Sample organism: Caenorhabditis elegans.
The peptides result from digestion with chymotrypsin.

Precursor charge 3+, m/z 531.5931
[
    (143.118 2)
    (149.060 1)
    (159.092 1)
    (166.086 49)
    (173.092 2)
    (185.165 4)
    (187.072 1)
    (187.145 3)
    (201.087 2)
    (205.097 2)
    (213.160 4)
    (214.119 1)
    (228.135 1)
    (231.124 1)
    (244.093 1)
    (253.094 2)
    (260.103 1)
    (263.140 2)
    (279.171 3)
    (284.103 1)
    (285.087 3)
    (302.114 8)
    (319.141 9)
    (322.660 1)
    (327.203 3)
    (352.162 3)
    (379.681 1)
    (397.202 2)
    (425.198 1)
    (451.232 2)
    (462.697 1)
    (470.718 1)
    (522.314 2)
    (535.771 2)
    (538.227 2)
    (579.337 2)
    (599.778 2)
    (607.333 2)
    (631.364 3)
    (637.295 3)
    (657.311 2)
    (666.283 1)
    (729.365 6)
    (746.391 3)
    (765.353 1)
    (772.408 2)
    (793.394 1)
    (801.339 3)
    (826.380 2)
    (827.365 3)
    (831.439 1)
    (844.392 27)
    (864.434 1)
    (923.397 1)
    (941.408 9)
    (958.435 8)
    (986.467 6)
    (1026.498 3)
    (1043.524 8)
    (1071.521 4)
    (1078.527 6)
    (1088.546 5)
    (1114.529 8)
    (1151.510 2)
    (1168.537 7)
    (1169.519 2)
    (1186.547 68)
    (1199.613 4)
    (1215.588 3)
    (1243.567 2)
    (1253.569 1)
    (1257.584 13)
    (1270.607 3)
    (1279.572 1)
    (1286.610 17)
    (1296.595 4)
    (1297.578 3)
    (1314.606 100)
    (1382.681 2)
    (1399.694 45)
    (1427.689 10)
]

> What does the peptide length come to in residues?
The peptide has 14 residues.

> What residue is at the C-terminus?
It is phenylalanine (F).

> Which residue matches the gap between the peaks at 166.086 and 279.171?
The spacing of 113.085 matches leucine or isoleucine (L/I), whose residue mass is 113.084.

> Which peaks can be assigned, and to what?
y1 +F 166.086, y2 +L 279.171, b2 +AE 201.087, b6 729.365, b7 +D 844.392, b8 +N 958.435, b9 +I 1071.521, b10 +D 1186.547, b11 +A 1257.584, b12 +G 1314.606, b13 +L 1427.689, b7-H2O 826.380, b7-NH3 827.365, b8-NH3 941.408, b8-H2O²⁺ 470.718, b10-H2O 1168.537, b10-NH3 1169.519, b12-H2O 1296.595, b12-NH3 1297.578, a2 173.092, a9 1043.524, a12 1286.610, a13 1399.694, int. DA 187.072, int. NI 228.135, int. DAG 244.093

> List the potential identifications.
1. AETRRDDNIDAGLF - 0.99

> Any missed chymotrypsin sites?
Number missed: 1, directly after L13.